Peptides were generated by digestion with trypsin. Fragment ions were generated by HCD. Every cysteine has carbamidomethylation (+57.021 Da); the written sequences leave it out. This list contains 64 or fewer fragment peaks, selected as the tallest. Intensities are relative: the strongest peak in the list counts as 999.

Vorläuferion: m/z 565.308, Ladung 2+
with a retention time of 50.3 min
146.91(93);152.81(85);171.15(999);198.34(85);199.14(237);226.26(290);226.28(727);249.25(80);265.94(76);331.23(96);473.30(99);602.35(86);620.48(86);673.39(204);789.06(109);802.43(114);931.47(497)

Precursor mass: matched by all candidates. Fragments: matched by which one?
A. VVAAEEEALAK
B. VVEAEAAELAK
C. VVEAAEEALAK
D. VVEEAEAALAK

Answer: D
Matched b and y fragment ions: 3 for A, 5 for B, 4 for C and 7 for D.

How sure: high, 99%
Matched peaks:
  171.15 a2
  199.14 b2
  331.23 y3
  473.30 y5
  602.35 y6
  673.39 y7
  802.43 y8
  931.47 y9